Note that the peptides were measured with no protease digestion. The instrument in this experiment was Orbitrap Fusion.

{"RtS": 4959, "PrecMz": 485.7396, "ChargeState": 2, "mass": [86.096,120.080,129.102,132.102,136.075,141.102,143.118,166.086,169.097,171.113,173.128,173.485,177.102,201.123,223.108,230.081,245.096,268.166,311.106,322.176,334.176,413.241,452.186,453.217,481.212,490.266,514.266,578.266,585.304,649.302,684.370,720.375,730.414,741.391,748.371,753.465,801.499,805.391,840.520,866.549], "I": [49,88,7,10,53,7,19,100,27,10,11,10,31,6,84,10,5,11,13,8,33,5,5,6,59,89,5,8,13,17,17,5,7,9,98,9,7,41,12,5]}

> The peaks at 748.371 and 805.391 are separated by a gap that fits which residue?
The gap comes to 57.020. The residue that fits is glycine (G), residue mass 57.021.

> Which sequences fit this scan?
GLYM[+15.9949]PAVGF
Estimated confidence: firm

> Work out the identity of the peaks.
y1 at 166.086, y2 at 223.108, y3 at 322.176, y5 at 490.266, b2 at 171.113, b3 at 334.176, b4 at 481.212, b5 at 578.266, b6 at 649.302, b7 at 748.371, b8 at 805.391, b5-CH4SO at 514.266, b6-CH4SO at 585.304, b7-CH4SO at 684.370, b8-CH4SO at 741.391, a2 at 143.118, a4 at 453.217, a7 at 720.375, internal PA-CO at 141.102, internal PA at 169.097, internal M[+15.9949]P at 245.096, internal PAV at 268.166, internal YM[+15.9949] at 311.106, immonium L/I at 86.096, immonium F at 120.080, immonium Y at 136.075

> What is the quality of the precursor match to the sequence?
The error is +1.7 ppm, given a calculated m/z of 485.7388.